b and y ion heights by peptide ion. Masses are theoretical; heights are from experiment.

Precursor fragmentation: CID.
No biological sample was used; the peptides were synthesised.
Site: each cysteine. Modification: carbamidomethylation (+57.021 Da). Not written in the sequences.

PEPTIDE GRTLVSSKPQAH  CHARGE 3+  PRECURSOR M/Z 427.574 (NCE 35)
  156.08 (232) <y1+>
  158.09 (20) <b3++>
  214.13 (81) <b2+>
  226.62 (141) <y4++>
  227.11 (212) <y2+>
  264.17 (40) <b5++>
  290.66 (61) <y5++>
  315.18 (111) <b3+>
  334.18 (111) <y6++>
  351.20 (101) <b7++>
  355.17 (71) <y3+>
  377.70 (192) <y7++>
  415.25 (565) <b8++>
  452.23 (1000) <y4+>
  463.77 (20) <b9++>
  483.77 (111) <y9++>
  527.33 (596) <b5+>
  527.80 (515) <b10++>
  534.30 (131) <y10++>
  563.32 (394) <b11++>
  580.32 (71) <y5+>
  614.36 (273) <b6+>
  667.35 (61) <y6+>
  701.39 (455) <b7+>
  754.38 (81) <y7+>
  829.49 (71) <b8+>

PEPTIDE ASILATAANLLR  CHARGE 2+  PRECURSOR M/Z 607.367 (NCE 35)
  175.12 (67) <y1+>
  272.16 (100) <b3+>
  288.20 (344) <y2+>
  385.24 (222) <b4+>
  401.29 (156) <y3+>
  456.28 (278) <b5+>
  471.79 (144) <y9++>
  515.33 (611) <y4+>
  528.33 (111) <y10++>
  557.33 (167) <b6+>
  571.85 (33) <y11++>
  586.37 (822) <y5+>
  628.37 (211) <b7+>
  657.40 (511) <y6+>
  699.40 (189) <b8+>
  758.45 (1000) <y7+>
  813.45 (100) <b9+>
  829.49 (800) <y8+>
  926.53 (389) <b10+>
  942.57 (256) <y9+>
  1039.61 (322) <b11+>
  1055.66 (11) <y10+>

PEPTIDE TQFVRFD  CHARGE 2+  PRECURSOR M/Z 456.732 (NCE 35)
  230.11 (260) <b2+>
  281.11 (20) <y2+>
  377.18 (70) <b3+>
  390.21 (30) <b6++>
  406.21 (20) <y6++>
  437.21 (70) <y3+>
  476.25 (20) <b4+>
  536.28 (140) <y4+>
  632.35 (30) <b5+>
  683.35 (1000) <y5+>

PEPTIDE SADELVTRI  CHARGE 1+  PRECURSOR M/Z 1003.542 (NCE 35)
  389.25 (10) <y3+>
  403.15 (10) <b4+>
  488.32 (80) <y4+>
  516.23 (40) <b5+>
  601.40 (220) <y5+>
  615.30 (30) <b6+>
  716.35 (10) <b7+>
  730.45 (1000) <y6+>
  845.47 (60) <y7+>
  872.45 (150) <b8+>

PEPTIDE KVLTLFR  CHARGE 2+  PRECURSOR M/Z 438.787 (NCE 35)
  175.12 (30) <y1+>
  228.17 (60) <b2+>
  322.19 (40) <y2+>
  341.25 (30) <b3+>
  536.32 (250) <y4+>
  555.39 (20) <b5+>
  649.40 (1000) <y5+>
  702.45 (20) <b6+>
  748.47 (670) <y6+>

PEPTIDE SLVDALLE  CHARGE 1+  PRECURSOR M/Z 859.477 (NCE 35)
  261.14 (10) <y2+>
  300.19 (30) <b3+>
  374.23 (20) <y3+>
  415.22 (40) <b4+>
  445.27 (10) <y4+>
  486.26 (100) <b5+>
  560.29 (40) <y5+>
  599.34 (570) <b6+>
  659.36 (50) <y6+>
  712.42 (1000) <b7+>

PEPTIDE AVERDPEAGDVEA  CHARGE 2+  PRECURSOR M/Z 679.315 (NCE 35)
  219.10 (30) <y2+>
  318.17 (20) <y3+>
  456.26 (30) <b4+>
  490.21 (30) <y5+>
  520.74 (120) <b10++>
  561.25 (80) <y6+>
  570.27 (320) <b11++>
  571.28 (90) <b5+>
  594.26 (40) <y11++>
  634.79 (1000) <b12++>
  643.80 (20) <y12++>
  787.35 (50) <y8+>
  797.38 (100) <b7+>
  868.42 (110) <b8+>
  902.37 (20) <y9+>
  925.44 (30) <b9+>
  1040.46 (120) <b10+>
  1058.47 (10) <y10+>
  1139.53 (290) <b11+>
  1187.52 (20) <y11+>

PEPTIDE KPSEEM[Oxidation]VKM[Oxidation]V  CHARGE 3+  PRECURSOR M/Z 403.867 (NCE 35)
  226.15 (158) <b2+>
  246.65 (53) <y4++>
  286.14 (26) <b5++>
  313.19 (53) <b3+>
  320.16 (474) <y5++>
  359.66 (658) <b6++>
  384.69 (158) <y6++>
  393.22 (526) <y3+>
  409.19 (53) <b7++>
  442.23 (132) <b4+>
  473.24 (158) <b8++>
  492.29 (658) <y4+>
  541.25 (53) <y9++>
  546.76 (1000) <b9++>
  571.27 (237) <b5+>
  639.32 (53) <y5+>
  718.31 (105) <b6+>
  945.47 (211) <b8+>

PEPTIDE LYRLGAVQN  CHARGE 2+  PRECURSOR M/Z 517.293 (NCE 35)
  261.12 (320) <y2+>
  273.67 (30) <b4++>
  277.15 (100) <b2+>
  360.19 (190) <y3+>
  387.24 (80) <b7++>
  431.22 (80) <y4+>
  433.26 (450) <b3+>
  451.27 (820) <b8++>
  460.75 (80) <y8++>
  488.25 (130) <y5+>
  546.34 (150) <b4+>
  601.33 (390) <y6+>
  603.36 (130) <b5+>
  674.40 (360) <b6+>
  757.43 (290) <y7+>
  773.47 (1000) <b7+>
  901.53 (730) <b8+>
  920.49 (30) <y8+>

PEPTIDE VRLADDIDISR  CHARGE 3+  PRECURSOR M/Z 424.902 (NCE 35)
  175.12 (30) <y1+>
  185.13 (40) <b3++>
  188.12 (20) <y3++>
  245.63 (110) <y4++>
  262.15 (170) <y2+>
  302.18 (80) <y5++>
  335.68 (90) <b6++>
  359.69 (20) <y6++>
  369.26 (30) <b3+>
  375.24 (240) <y3+>
  392.22 (670) <b7++>
  440.30 (40) <b4+>
  449.74 (240) <b8++>
  490.26 (1000) <y4+>
  506.28 (130) <b9++>
  509.26 (10) <y9++>
  549.79 (40) <b10++>
  555.32 (30) <b5+>
  587.31 (20) <y10++>
  603.35 (100) <y5+>
  670.35 (310) <b6+>
  783.44 (60) <b7+>
  898.46 (30) <b8+>

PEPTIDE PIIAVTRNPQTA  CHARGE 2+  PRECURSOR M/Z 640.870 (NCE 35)
  211.14 (160) <b2+>
  324.23 (180) <b3+>
  343.68 (20) <y6++>
  395.27 (290) <b4+>
  416.21 (20) <y4+>
  443.74 (30) <y8++>
  479.26 (20) <y9++>
  481.79 (30) <b9++>
  494.33 (350) <b5+>
  530.26 (20) <y5+>
  535.80 (230) <y10++>
  545.82 (30) <b10++>
  592.34 (60) <y11++>
  595.38 (230) <b6+>
  596.35 (80) <b11++>
  686.36 (450) <y6+>
  751.48 (20) <b7+>
  787.41 (1000) <y7+>
  865.53 (30) <b8+>
  886.47 (450) <y8+>
  957.51 (430) <y9+>
  962.58 (10) <b9+>
  1070.60 (400) <y10+>

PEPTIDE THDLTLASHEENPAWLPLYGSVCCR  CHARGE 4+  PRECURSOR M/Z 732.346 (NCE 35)
  335.15 (20) <y2+>
  451.19 (20) <y7++>
  495.18 (170) <y3+>
  506.24 (30) <b14+++>
  553.27 (10) <b10++>
  556.25 (450) <y9++>
  568.27 (200) <b5+>
  594.25 (50) <y4+>
  605.96 (210) <b16+++>
  612.80 (70) <y10++>
  617.79 (20) <b11++>
  638.31 (120) <b17+++>
  674.81 (100) <b12++>
  676.01 (70) <b18+++>
  681.36 (100) <b6+>
  705.84 (40) <y11++>
  723.34 (40) <b13++>
  738.30 (80) <y6+>
  741.36 (10) <y12++>
  749.37 (90) <b20+++>
  758.85 (270) <b14++>
  778.38 (40) <b21+++>
  787.04 (20) <y20+++>
  811.40 (30) <b22+++>
  820.72 (10) <y21+++>
  839.43 (10) <b8+>
  851.89 (580) <b15++>
  864.74 (40) <b23+++>
  901.37 (120) <y7+>
  908.44 (1000) <b16++>
  911.42 (20) <y15++>
  918.09 (30) <b24+++>
  942.44 (20) <y24+++>
  956.96 (10) <b17++>
  976.48 (20) <b9+>
  1013.51 (170) <b18++>
  1014.45 (60) <y8+>
  1095.04 (20) <b19++>
  1111.50 (180) <y9+>
  1123.51 (20) <y19++>